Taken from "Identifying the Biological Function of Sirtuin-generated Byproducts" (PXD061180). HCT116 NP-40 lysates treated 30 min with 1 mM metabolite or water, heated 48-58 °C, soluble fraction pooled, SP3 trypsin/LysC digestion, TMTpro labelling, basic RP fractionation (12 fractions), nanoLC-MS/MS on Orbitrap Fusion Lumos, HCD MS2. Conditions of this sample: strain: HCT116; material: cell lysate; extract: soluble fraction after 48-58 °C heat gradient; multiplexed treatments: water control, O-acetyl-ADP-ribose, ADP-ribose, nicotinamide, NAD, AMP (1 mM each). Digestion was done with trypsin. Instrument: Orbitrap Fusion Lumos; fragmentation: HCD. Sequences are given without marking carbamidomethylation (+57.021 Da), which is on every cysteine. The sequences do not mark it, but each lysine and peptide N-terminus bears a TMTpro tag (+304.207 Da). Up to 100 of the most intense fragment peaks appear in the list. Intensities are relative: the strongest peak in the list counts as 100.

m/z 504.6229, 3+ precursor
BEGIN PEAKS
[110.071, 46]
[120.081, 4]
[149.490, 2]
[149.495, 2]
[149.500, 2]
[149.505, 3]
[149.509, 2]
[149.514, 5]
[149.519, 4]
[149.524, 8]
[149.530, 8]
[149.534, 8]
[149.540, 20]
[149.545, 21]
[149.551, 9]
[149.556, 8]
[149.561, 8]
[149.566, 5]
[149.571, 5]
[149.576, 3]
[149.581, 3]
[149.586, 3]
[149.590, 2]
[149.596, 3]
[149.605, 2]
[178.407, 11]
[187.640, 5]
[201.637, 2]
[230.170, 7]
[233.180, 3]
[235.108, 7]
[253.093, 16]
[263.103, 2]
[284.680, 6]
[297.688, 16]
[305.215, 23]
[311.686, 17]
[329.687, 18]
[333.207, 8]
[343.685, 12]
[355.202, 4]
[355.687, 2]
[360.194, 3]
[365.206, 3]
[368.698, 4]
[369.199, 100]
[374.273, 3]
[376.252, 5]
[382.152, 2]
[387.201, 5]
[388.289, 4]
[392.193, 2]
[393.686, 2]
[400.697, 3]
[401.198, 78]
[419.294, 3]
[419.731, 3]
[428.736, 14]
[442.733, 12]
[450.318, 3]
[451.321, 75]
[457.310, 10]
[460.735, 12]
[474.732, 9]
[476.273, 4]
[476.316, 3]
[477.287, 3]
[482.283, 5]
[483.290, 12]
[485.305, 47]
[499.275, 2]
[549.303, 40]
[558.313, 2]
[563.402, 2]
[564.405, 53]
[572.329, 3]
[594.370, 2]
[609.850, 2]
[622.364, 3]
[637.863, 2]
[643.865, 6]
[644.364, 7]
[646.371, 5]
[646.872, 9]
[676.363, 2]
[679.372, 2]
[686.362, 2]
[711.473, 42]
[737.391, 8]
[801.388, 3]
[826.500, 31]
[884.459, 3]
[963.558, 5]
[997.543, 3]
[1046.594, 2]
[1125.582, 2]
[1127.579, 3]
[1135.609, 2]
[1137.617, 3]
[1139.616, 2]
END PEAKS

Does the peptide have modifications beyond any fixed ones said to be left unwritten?
Yes, modified as follows: oxidation on M2.

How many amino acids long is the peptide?
It has 7 residues.

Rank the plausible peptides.
  PM(+15.99)HDFLK | high, 95%

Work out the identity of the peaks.
m/z 110.07: imm. H
m/z 120.08: imm. F
m/z 305.22: cleaved tag
m/z 343.69: b(3)²⁺
m/z 374.27: a(1)
m/z 392.19: b(4)-H2O²⁺
m/z 401.20: b(4)²⁺
m/z 451.32: y(1)
m/z 474.73: b(5)²⁺
m/z 482.28: y(5)²⁺
m/z 483.29: p-CH4SO³⁺
m/z 485.31: b(2)-CH4SO
m/z 549.30: b(2)
m/z 564.41: y(2)
m/z 622.36: b(3)-CH4SO
m/z 686.36: b(3)
m/z 711.47: y(3)
m/z 737.39: b(4)-CH4SO
m/z 801.39: b(4)
m/z 826.50: y(4)
m/z 884.46: b(5)-CH4SO
m/z 963.56: y(5)
m/z 997.54: b(6)-CH4SO
m/z 1046.59: y(6)-CH4SO